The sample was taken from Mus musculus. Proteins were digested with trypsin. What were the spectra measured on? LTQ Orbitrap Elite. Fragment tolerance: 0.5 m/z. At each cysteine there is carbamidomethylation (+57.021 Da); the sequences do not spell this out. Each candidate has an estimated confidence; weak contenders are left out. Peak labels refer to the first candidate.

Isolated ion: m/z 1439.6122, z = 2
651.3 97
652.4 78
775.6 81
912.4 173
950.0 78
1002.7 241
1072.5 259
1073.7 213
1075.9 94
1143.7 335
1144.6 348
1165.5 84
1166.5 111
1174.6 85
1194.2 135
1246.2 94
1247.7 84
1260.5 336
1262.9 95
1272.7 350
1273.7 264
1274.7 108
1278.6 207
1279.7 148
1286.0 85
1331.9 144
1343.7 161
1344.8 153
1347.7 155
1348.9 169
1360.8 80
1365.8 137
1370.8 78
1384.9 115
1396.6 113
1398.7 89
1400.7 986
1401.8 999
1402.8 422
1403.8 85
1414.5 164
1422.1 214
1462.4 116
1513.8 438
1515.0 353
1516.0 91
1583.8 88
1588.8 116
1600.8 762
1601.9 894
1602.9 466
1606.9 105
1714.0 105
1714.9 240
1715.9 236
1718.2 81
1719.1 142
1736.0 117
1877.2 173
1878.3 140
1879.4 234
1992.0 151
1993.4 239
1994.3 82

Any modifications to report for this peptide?
No reportable modification.

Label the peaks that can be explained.
ion	m/z
y6	651.3
y9	1072.5
y9+i	1073.7
y10	1143.7
b12	1165.5
y23^2	1246.2
b13-H2O	1260.5
y11	1272.7
y11+i	1273.7
b13	1278.6
b13+i	1279.7
y12	1343.7
y12+i	1344.8
b14-H2O	1347.7
y26^2	1360.8
b14	1365.8
y13	1400.7
y13+i	1401.8
y14	1513.8
y14+i	1515.0
y15-NH3	1583.8
b17-H2O	1588.8
y15	1600.8
y15+i	1601.9
b17	1606.9
y16	1714.0
y18	1992.0

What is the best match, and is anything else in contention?
  GTGGDSGPEEDYLSLGAEACNFMQSSAK | 99%